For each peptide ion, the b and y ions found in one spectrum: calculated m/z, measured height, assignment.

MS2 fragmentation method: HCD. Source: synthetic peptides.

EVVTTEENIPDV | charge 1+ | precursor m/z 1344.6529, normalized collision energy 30
229.1183 = 35 b2 / 328.1867 = 22 b3 / 330.1660 = 70 y3
429.2344 = 24 b4 / 659.3246 = 26 b6 / 788.3672 = 72 b7
902.4102 = 59 b8 / 1015.4942 = 100 b9

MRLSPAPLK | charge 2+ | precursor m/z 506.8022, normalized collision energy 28
147.1128 = 34 y1 / 260.1969 = 6 y2 / 328.6811 = 9 b6^2
357.2496 = 31 y3 / 377.2074 = 17 b7^2 / 488.2650 = 6 b4
525.3395 = 3 y5 / 656.3549 = 100 b6 / 725.4556 = 3 y7
753.4076 = 6 b7 / 866.4917 = 40 b8

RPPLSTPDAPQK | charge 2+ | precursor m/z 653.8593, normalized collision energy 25
147.1128 = 8 y1 / 254.1611 = 2 b2 / 275.1714 = 2 y2
372.2242 = 33 y3 / 443.2613 = 86 y4 / 464.2980 = 1 b4
468.2509 = 1 b9^2 / 516.7773 = 3 b10^2 / 551.3300 = 1 b5
575.8088 = 4 y11^2 / 580.8066 = 5 b11^2 / 652.3777 = 10 b6
655.3409 = 7 y6 / 843.4207 = 2 y8 / 864.4574 = 100 b8
935.4945 = 50 b9 / 1150.6102 = 8 y11 / 1160.6058 = 13 b11

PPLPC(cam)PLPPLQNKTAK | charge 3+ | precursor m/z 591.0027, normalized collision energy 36
147.1128 = 8 y1 / 195.1128 = 2 b2 / 218.1499 = 2 y2
308.1969 = 12 b3 / 319.1976 = 2 y3 / 405.2496 = 7 b4
450.2691 = 8 y8^2 / 498.7955 = 22 y9^2 / 561.3355 = 7 y5
565.2803 = 100 b5 / 662.3331 = 2 b6 / 689.3940 = 10 y6
775.4171 = 38 b7 / 777.4291 = 2 b14^2 / 802.4781 = 8 y7
899.5309 = 29 y8 / 996.5837 = 49 y9

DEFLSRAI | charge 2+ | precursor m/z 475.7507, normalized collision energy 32
132.1019 = 4 y1 / 203.1390 = 3 y2 / 245.0768 = 92 b2
280.1818 = 2 y5^2 / 353.7159 = 5 y6^2 / 359.2401 = 8 y3
392.1452 = 14 b3 / 446.2722 = 100 y4 / 559.3562 = 89 y5
706.4246 = 88 y6 / 748.3624 = 2 b6 / 819.3995 = 1 b7

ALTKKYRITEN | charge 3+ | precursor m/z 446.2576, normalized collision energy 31
133.0608 = 91 y1 / 185.1284 = 31 b2 / 262.1034 = 5 y2
316.6718 = 4 y5^2 / 363.1510 = 10 y3 / 398.2034 = 6 y6^2
431.2689 = 11 b7^2 / 462.2509 = 9 y7^2 / 476.2351 = 22 y4
526.2984 = 7 y8^2 / 538.3348 = 15 b9^2 / 576.8222 = 71 y9^2
602.8561 = 100 b10^2 / 632.3362 = 100 y5 / 633.3643 = 17 y10^2
795.3995 = 15 y6 / 923.4945 = 20 y7

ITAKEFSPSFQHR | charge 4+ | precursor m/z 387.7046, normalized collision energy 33
156.5926 = 6 y2^2 / 175.1190 = 70 y1 / 215.1390 = 9 b2
220.6219 = 1 y3^2 / 257.8014 = 3 y6^3 / 294.1561 = 14 y4^2
312.1779 = 55 y2 / 337.6721 = 11 y5^2 / 386.1985 = 72 y6^2
421.5474 = 5 y10^3 / 429.7145 = 17 y7^2 / 440.2365 = 72 y3
445.2264 = 2 y11^3 / 503.2487 = 3 y8^2 / 543.3137 = 2 b5
567.7700 = 2 y9^2 / 587.3049 = 80 y4 / 631.8174 = 7 y10^2
674.3369 = 100 y5 / 771.3896 = 71 y6 / 777.4141 = 1 b7
858.4217 = 19 y7 / 1005.4901 = 9 y8 / 1134.5327 = 5 y9

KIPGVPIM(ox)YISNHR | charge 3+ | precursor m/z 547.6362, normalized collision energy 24
242.1863 = 11 b2 / 296.6945 = 1 b6^2 / 426.7542 = 2 b8^2
468.7214 = 2 y7^2 / 495.3289 = 2 b5 / 508.2859 = 1 b9^2
513.2528 = 6 y4 / 573.7899 = 15 y9^2 / 623.3240 = 1 y10^2
626.3369 = 3 y5 / 651.8348 = 2 y11^2 / 700.3612 = 100 y12^2
705.4658 = 2 b7 / 756.9032 = 6 y13^2 / 789.4002 = 4 y6
936.4356 = 2 y7 / 1146.5724 = 2 y9

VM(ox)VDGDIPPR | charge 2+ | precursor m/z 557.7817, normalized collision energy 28
175.1190 = 5 y1 / 247.1111 = 64 b2 / 272.1717 = 6 y2
346.1795 = 12 b3 / 369.2245 = 54 y3 / 461.2065 = 5 b4
482.3085 = 28 y4 / 508.2475 = 16 y9^2 / 597.3355 = 4 y5
633.2549 = 7 b6 / 654.3569 = 24 y6 / 746.3389 = 6 b7
769.3839 = 46 y7 / 868.4523 = 100 y8 / 1015.4877 = 5 y9

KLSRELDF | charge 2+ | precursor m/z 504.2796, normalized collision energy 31
166.0863 = 36 y1 / 242.1863 = 11 b2 / 281.1132 = 23 y2
307.6847 = 2 b5^2 / 364.2267 = 11 b6^2 / 394.1973 = 2 y3
421.7402 = 82 b7^2 / 485.3195 = 1 b4 / 614.3621 = 4 b5
679.3409 = 5 y5 / 727.4461 = 12 b6 / 766.3730 = 98 y6
842.4730 = 23 b7 / 879.4570 = 100 y7

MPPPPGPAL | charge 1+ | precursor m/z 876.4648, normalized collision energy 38
203.1390 = 1 y2 / 229.1005 = 4 b2 / 300.1918 = 15 y3
326.1533 = 29 b3 / 357.2133 = 8 y4 / 423.2061 = 4 b4
454.2660 = 29 y5 / 551.3188 = 100 y6 / 648.3715 = 27 y7
745.4243 = 8 y8

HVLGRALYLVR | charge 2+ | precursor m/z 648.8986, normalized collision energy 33
175.1190 = 100 y1 / 237.1346 = 67 b2 / 274.1874 = 5 y2
332.2130 = 14 y5^2 / 350.2187 = 8 b3 / 455.7665 = 10 b8^2
474.2929 = 5 y8^2 / 512.3085 = 23 b9^2 / 530.8349 = 19 y9^2
561.8428 = 9 b10^2 / 563.3412 = 12 b5 / 580.3691 = 9 y10^2
634.3784 = 13 b6 / 663.4188 = 5 y5 / 734.4559 = 14 y6
1023.6098 = 18 b9 / 1060.6626 = 8 y9 / 1122.6782 = 28 b10

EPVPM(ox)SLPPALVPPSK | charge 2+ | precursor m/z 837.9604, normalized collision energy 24
326.1711 = 2 b3 / 331.1976 = 2 y3 / 428.2504 = 71 y4
527.3188 = 3 y5 / 675.3785 = 100 y13^2 / 724.9127 = 8 y14^2
770.3753 = 5 b7 / 808.4927 = 2 y8 / 905.5455 = 65 y9
1018.6295 = 4 y10 / 1105.6616 = 6 y11 / 1247.6704 = 10 b12
1349.7498 = 8 y13

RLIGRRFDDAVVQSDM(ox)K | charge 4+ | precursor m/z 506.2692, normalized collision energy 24
147.1128 = 3 y1 / 294.1482 = 32 y2 / 338.8700 = 26 b8^3
362.1707 = 3 y6^2 / 377.2123 = 56 b9^3 / 400.8914 = 8 b10^3
433.9142 = 23 b11^3 / 466.9370 = 24 b12^3 / 496.2072 = 6 y4
509.6232 = 18 b13^3 / 538.6339 = 3 b14^3 / 565.3149 = 3 b9^2
576.9762 = 100 b15^3 / 624.2657 = 10 y5 / 625.9880 = 11 b16^3
650.3677 = 10 b11^2 / 699.9019 = 3 b12^2 / 723.3342 = 5 y6
893.4397 = 8 y8 / 1008.4666 = 3 y9